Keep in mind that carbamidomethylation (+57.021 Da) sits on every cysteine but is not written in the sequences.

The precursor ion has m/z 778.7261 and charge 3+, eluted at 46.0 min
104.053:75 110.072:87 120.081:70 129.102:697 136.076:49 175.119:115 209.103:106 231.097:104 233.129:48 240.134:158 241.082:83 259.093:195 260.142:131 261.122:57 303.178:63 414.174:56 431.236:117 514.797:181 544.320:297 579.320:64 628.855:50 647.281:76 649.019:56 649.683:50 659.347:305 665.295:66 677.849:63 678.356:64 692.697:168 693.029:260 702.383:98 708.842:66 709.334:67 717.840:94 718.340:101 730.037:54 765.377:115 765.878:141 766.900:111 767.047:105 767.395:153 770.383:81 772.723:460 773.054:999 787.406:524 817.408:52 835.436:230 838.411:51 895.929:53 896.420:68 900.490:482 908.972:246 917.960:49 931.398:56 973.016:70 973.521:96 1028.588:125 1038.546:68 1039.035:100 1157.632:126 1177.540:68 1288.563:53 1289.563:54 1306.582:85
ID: EEMKFHEFVEKLQDIQQR
Conf.: 99%
Other possibilities: none found
Mods: none
Calculated mass: 2333.1474 Da
Precursor mass error: +3.9 ppm
Protein: Hypoxia-inducible factor 1-alpha inhibitor (HIF1AN, Q9NWT6)
Species: Homo sapiens
Observed mass: 2333.156 Da
Ions assigned:
104.053 75 imm M
110.072 87 imm H
120.081 70 imm F
129.102 697 ?
136.076 49 ?
175.119 115 y1
209.103 106 ?
231.097 104 a2
233.129 48 ?
240.134 158 ?
241.082 83 b2-H2O
259.093 195 b2
260.142 131 internal MK
261.122 57 ?
303.178 63 y2
414.174 56 ?
431.236 117 y3
514.797 181 y8²⁺
544.320 297 y4
579.320 64 y9²⁺
628.855 50 y10²⁺
647.281 76 b5-H2O
649.019 56 y15³⁺
649.683 50 ?
659.347 305 y5
665.295 66 b5
677.849 63 ?
678.356 64 ?
692.697 168 y16³⁺
693.029 260 y16³⁺ isotope
702.383 98 y11²⁺
708.842 66 b11-H2O²⁺
709.334 67 b11-NH3²⁺
717.840 94 b11²⁺
718.340 101 b11²⁺ isotope
730.037 54 ?
765.377 115 b12-H2O²⁺
765.878 141 b12-NH3²⁺
766.900 111 y12²⁺
767.047 105 ?
767.395 153 y12²⁺ isotope
770.383 81 y6-NH3
772.723 460 prec-H2O³⁺
773.054 999 prec-NH3³⁺
787.406 524 y6
817.408 52 ?
835.436 230 y13²⁺
838.411 51 b13²⁺
895.929 53 b14²⁺
896.420 68 ?
900.490 482 y7
908.972 246 y14²⁺
917.960 49 ?
931.398 56 b7
973.016 70 y15²⁺
973.521 96 y15²⁺ isotope
1028.588 125 y8
1038.546 68 y16²⁺
1039.035 100 ?
1157.632 126 y9
1177.540 68 b9
1288.563 53 b10-H2O
1289.563 54 b10-NH3
1306.582 85 b10

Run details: The sample under study is from Homo sapiens. The sample: strain: HEK293T; medium: DMEM with 10% fetal calf serum and 2 mM glutamine; method: Q Exactive, HCD, label-free. Protease: trypsin. Fragmented by HCD.